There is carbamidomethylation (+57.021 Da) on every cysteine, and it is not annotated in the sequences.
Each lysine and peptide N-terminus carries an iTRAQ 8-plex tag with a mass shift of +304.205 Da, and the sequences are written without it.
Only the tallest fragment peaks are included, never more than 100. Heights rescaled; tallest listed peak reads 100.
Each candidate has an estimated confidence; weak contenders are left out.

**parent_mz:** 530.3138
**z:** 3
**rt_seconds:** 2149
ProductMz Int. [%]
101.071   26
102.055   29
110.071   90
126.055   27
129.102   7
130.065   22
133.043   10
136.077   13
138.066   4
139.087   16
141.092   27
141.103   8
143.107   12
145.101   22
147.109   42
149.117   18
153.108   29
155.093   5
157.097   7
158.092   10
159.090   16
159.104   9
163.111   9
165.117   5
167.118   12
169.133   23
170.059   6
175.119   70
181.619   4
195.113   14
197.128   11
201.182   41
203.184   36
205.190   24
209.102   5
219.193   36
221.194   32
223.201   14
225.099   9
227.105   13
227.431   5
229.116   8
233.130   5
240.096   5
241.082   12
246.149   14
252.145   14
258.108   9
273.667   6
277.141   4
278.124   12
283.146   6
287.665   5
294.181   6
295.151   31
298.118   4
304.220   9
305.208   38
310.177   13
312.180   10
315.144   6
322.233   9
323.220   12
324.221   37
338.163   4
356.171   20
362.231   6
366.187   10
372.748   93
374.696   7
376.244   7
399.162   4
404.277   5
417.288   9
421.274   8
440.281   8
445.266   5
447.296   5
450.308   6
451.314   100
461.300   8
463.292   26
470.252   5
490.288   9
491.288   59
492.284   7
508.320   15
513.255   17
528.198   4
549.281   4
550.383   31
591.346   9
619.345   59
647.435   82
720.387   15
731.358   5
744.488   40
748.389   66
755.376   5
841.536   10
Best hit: WQEPPPVK
Conf.: confident, 99%
Could also be: none in contention
Chemical formula: C61[13C]14H117N17[15N]2O18; Precursor error: -2.4 ppm; Intensity explained: 38%; Bonds covered: 7 of 7; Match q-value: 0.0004; Order taken from the database: none
Marked peaks: 101.071 -> immonium Q, 102.055 -> immonium E, 159.090 -> immonium W, 294.181 -> int PPV, 324.221 -> y3^2, 372.748 -> y4^2, 421.274 -> y5^2, 451.314 -> y1, 463.292 -> a1, 491.288 -> b1, 550.383 -> y2, 591.346 -> a2, 619.345 -> b2, 647.435 -> y3, 720.387 -> a3, 731.358 -> b3-NH3, 744.488 -> y4, 748.389 -> b3, 841.536 -> y5

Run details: The material is from Capra hircus. Sample conditions: strain: Anhui white goat; material: ovary; itraq mix: prepubertal and pubertal ovaries. Digestion: trypsin. Analysis was carried out on Q Exactive HF.